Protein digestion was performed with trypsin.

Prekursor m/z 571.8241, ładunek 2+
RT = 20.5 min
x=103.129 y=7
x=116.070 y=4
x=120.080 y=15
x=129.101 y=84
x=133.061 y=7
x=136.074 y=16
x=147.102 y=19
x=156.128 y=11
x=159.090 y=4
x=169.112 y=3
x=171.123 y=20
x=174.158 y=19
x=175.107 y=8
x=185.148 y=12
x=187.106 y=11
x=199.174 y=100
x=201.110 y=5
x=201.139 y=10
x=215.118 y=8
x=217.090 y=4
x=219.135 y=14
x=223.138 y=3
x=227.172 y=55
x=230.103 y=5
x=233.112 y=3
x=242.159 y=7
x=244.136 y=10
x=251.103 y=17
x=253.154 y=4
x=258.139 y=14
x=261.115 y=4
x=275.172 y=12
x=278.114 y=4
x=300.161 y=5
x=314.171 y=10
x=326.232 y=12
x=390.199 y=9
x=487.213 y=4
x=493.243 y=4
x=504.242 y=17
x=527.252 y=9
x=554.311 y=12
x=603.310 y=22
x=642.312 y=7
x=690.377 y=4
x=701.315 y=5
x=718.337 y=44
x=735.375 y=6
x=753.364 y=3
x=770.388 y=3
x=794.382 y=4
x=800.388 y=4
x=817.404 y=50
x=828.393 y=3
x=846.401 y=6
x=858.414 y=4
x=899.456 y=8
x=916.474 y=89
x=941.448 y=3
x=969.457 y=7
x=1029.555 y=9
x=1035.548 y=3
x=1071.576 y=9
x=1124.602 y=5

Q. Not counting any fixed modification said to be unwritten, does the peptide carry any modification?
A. No modification to report.

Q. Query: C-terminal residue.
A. K, that is, lysine.

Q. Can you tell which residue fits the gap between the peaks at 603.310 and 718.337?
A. The step is 115.027; aspartate (D) has residue mass 115.027 and matches it.

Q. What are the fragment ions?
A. y8 916.474, y1-H2O 129.101, y7 817.404, y6 718.337, y5 603.310, y4 504.242, y2 275.172, internal VVD 314.171, y9 1029.555, y3 390.199, y8-NH3 899.456, y6-NH3 701.315, y4-NH3 487.213

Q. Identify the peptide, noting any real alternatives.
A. {"IIVVDVNDQK": "99%"}

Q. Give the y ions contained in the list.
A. y2, y3, y4, y5, y6, y7, y8 and y9.

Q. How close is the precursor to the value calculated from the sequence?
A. The calculated m/z comes out at 571.8244, for an error of -0.6 ppm.

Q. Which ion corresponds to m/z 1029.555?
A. The m/z 1029.555 peak is y9, meaning the last 9 residues (IVVDVNDQK), charge 1+.

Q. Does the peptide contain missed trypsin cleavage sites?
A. Zero.